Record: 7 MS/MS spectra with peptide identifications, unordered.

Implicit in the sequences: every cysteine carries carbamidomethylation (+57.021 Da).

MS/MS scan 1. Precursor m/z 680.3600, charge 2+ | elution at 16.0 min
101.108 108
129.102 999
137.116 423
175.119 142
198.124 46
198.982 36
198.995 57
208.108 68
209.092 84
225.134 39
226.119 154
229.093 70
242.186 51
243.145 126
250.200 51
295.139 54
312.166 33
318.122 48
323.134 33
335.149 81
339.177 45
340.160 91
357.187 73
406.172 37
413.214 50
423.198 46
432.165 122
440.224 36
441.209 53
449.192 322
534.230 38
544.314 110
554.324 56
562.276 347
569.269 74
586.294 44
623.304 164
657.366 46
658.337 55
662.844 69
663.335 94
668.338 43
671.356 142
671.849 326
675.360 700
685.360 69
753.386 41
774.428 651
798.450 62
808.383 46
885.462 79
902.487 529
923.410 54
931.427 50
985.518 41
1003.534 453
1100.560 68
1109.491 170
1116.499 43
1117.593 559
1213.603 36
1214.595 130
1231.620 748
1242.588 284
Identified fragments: a(1) (101.108), y(1) (175.119), b(2)-H2O (225.134), b(2)-NH3 (226.119), int. NN (229.093), b(2) (243.145), y(2)-NH3 (318.122), y(2) (335.149), b(3)-H2O (339.177), b(3)-NH3 (340.160), b(3) (357.187), y(3)-NH3 (432.165), b(4)-H2O (440.224), b(4)-NH3 (441.209), y(3) (449.192), y(4) (562.276), b(5)-NH3 (569.269), b(5) (586.294), a(6) (657.366), y(5)-NH3 (658.337), b(6)-NH3 (668.338), p-H2O^2+ (671.356), p-NH3^2+ (671.849), y(5) (675.360), b(6) (685.360), y(6) (774.428), b(7) (798.450), y(7)-NH3 (885.462), y(7) (902.487), y(8)-H2O (985.518), y(8) (1003.534), y(9)-NH3 (1100.560), y(10)-H2O (1213.603), y(10)-NH3 (1214.595), y(10) (1231.620)
Best match: KNNTQVLINCR
Certainty: 99%
Calculated mass: 1358.7089 Da | Intensity explained: 62% | Protein match: Small nuclear ribonucleoprotein Sm D2 (SNRPD2, P62316) | Observed mass: 1358.705 Da

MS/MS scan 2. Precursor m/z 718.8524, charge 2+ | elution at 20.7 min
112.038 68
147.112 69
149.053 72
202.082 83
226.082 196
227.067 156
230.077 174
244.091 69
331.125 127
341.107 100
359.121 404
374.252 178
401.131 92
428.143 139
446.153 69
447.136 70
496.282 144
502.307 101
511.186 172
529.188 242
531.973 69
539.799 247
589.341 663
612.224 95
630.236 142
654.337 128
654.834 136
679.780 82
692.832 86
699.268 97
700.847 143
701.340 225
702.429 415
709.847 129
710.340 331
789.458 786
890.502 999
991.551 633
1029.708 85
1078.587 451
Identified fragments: y(1) (147.112), int. NS (202.082), y(3) (374.252), y(9)^2+ (496.282), y(4) (502.307), y(10)^2+ (539.799), y(5) (589.341), b(6)-H2O (630.236), y(6) (702.429), p-H2O^2+ (709.847), p-NH3^2+ (710.340), y(7) (789.458), y(8) (890.502), y(9) (991.551), y(10) (1078.587)
Best match: (+43.01)-SNNSTTSISQARK
Certainty: 90%
Calculated mass: 1435.7015 Da | Intensity explained: 62% | Protein match: Guanine nucleotide-binding protein G(I)/G(S)/G(O) subunit gamma-4 (GNG4, P50150) | Observed mass: 1435.690 Da

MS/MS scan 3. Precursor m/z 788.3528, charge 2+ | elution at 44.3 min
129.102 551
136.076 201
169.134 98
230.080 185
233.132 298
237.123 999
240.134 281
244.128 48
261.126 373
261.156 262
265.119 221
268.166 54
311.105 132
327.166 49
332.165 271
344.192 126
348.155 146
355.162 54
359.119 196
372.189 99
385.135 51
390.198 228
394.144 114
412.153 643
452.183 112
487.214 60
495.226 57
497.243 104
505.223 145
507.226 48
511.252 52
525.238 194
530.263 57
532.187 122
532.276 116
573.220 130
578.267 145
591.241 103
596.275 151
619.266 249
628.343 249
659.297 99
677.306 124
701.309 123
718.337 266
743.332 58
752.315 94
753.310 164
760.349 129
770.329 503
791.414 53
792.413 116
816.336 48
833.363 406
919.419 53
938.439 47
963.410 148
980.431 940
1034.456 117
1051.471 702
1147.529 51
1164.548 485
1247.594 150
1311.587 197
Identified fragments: immonium Y (136.076), int. M(+15.99)L-CO (233.132), a(2) (237.123), y(2)-NH3 (244.128), int. M(+15.99)L (261.126), y(2) (261.156), b(2) (265.119), int. YM(+15.99) (311.105), int. M(+15.99)LA (332.165), b(3)-CH4SO (348.155), int. NDE (359.119), y(3)-H2O (372.189), y(3) (390.198), b(3)-H2O (394.144), b(3) (412.153), y(4)-H2O (487.214), int. YM(+15.99)LA (495.226), a(4) (497.243), y(4) (505.223), b(4)-H2O (507.226), b(4) (525.238), b(5)-CH4SO (532.276), b(5)-H2O (578.267), b(5) (596.275), y(5) (619.266), y(6)-NH3 (701.309), y(6) (718.337), y(7)-NH3 (816.336), y(7) (833.363), y(8)-NH3 (963.410), y(8) (980.431), y(9) (1051.471), y(10)-NH3 (1147.529), y(10) (1164.548), y(11)-CH4SO (1247.594), y(11) (1311.587)
Best match: TYM(+15.99)LAFDVNDEKN
Certainty: 99%
Calculated mass: 1574.6923 Da | Intensity explained: 70% | Protein match: Alpha-1-acid glycoprotein 1 (ORM1, P02763) | Observed mass: 1574.691 Da

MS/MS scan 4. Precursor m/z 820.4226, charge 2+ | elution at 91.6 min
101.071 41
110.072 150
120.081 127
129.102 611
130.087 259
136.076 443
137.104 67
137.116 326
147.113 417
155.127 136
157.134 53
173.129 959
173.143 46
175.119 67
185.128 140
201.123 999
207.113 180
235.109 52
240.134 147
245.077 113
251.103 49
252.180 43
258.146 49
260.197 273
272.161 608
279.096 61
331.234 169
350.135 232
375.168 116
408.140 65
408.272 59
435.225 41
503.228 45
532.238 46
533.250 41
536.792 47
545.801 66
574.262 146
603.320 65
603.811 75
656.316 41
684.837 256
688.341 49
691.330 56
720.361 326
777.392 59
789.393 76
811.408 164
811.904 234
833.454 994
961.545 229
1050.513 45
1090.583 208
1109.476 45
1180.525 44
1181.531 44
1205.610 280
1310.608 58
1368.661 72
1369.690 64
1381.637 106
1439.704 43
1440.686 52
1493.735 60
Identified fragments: immonium Q (101.071), y(1)-H2O (129.102), y(1)-NH3 (130.087), immonium Y (136.076), y(1) (147.113), int. LA-CO (157.134), a(2) (173.129), int. LA (185.128), b(2) (201.123), int. AY-CO (207.113), int. AY (235.109), int. EK-H2O (240.134), int. DE (245.077), int. YD-CO (251.103), int. EK (258.146), y(2) (260.197), b(3) (272.161), int. YD (279.096), y(3) (331.234), int. AYD (350.135), int. PNY (375.168), int. YDE (408.140), b(4) (435.225), int. PNYQ (503.228), b(5)-H2O (532.238), y(9)-H2O^2+ (536.792), y(9)^2+ (545.801), int. PNYQA (574.262), y(10)^2+ (603.320), y(11)^2+ (684.837), y(12)^2+ (720.361), b(7)-H2O (789.393), p-H2O^2+ (811.408), p-NH3^2+ (811.904), y(7) (833.454), y(8) (961.545), y(9) (1090.583), b(10) (1181.531), y(10) (1205.610), y(11) (1368.661), y(12) (1439.704), b(13) (1493.735)
Best match: SLAYDEKPNYQALK
Certainty: 99%
Calculated mass: 1638.8253 Da | Intensity explained: 84% | Protein match: Serine/threonine-protein kinase VRK2 (VRK2, Q86Y07) | Observed mass: 1638.831 Da

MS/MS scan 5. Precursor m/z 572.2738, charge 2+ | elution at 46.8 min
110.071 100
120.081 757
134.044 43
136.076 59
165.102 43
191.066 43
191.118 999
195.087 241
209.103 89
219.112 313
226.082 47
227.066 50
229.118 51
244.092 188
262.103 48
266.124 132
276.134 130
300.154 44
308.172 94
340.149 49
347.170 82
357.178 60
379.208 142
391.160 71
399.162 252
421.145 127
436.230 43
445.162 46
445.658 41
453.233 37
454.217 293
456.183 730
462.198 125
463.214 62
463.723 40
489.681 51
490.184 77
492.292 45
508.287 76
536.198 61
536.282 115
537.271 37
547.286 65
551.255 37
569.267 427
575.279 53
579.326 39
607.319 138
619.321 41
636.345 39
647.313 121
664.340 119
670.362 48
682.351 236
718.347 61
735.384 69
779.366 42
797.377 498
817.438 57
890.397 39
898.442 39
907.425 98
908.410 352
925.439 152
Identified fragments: immonium H (110.071), immonium F (120.081), y(1) (134.044), y(2) (191.066), a(2) (191.118), int. GH (195.087), int. HA (209.103), b(2) (219.112), int. DL (229.118), y(3)-H2O (244.092), y(3) (262.103), int. GHA (266.124), y(6)-H2O^2+ (276.134), int. LGH (308.172), b(3) (347.170), int. QDL (357.178), int. LGHA (379.208), int. FQD (391.160), y(4) (399.162), y(9)-H2O^2+ (454.217), y(5) (456.183), b(4) (462.198), a(5) (547.286), y(6)-H2O (551.255), y(6) (569.267), b(5) (575.279), y(7)-H2O (664.340), y(7) (682.351), y(8)-H2O (779.366), y(8) (797.377), y(9)-H2O (907.425), y(9)-NH3 (908.410), y(9) (925.439)
Best match: AFQDLLGHAGD
Certainty: 99%
Calculated mass: 1142.5356 Da | Intensity explained: 79% | Protein match: Organic anion transporter 7 (SLC22A9, Q8IVM8) | Observed mass: 1142.533 Da

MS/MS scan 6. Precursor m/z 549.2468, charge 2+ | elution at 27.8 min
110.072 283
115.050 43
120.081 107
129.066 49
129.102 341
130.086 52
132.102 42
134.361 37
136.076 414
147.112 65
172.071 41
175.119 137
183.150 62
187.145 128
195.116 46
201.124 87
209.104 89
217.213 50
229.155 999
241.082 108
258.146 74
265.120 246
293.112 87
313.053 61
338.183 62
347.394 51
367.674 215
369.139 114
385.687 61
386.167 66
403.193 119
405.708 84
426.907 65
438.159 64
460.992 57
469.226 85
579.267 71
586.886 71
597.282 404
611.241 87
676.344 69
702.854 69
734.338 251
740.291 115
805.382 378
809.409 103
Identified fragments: immonium H (110.072), immonium Y (136.076), y(1) (175.119), int. AH (209.104), a(2) (265.120), b(2) (293.112), y(2) (338.183), y(5)^2+ (367.674), y(6)^2+ (403.193), y(3) (469.226), y(4) (597.282), y(5) (734.338), y(6) (805.382)
Best match: YEAHQMYR
Certainty: 99%
Calculated mass: 1096.4760 Da | Intensity explained: 44% | Protein match: Golgi to ER traffic protein 4 homolog (GET4, Q7L5D6) | Observed mass: 1096.479 Da

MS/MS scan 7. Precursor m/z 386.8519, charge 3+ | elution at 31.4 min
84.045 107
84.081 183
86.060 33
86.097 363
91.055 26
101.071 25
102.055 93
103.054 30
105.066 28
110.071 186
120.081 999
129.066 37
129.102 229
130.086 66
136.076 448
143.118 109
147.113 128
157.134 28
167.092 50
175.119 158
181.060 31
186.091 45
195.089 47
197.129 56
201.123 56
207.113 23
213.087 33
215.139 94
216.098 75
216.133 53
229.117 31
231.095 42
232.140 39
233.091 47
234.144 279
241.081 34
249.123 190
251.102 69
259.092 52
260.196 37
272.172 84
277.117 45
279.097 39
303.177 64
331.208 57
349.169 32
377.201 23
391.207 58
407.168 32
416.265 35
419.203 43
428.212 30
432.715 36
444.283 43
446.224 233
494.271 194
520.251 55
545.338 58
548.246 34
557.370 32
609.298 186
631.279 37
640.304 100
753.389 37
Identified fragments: immonium E-H2O (84.045), immonium K-NH3 (84.081), immonium L/I (86.097), immonium E (102.055), immonium H (110.071), immonium F (120.081), y(1)-H2O (129.102), y(1)-NH3 (130.086), y(1) (147.113), int. GH-CO (167.092), int. GH (195.089), int. PD (213.087), y(2)-H2O (216.133), int. EE-CO (231.095), y(2) (234.144), int. EE-H2O (241.081), a(2) (249.123), int. EE (259.092), b(2) (277.117), y(3) (349.169), y(7)^2+ (377.201), int. GHPD (407.168), y(4)-H2O (428.212), y(8)-H2O^2+ (432.715), y(4) (446.224), y(6) (640.304), y(7) (753.389)
Best match: FEEIGHPDSK
Certainty: 99%
Calculated mass: 1157.5353 Da | Intensity explained: 59% | Protein match: Spectrin alpha chain, erythrocytic 1 (SPTA1, P02549) | Observed mass: 1157.534 Da

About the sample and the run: The analysed material came from Homo sapiens. Precursors were fragmented using HCD.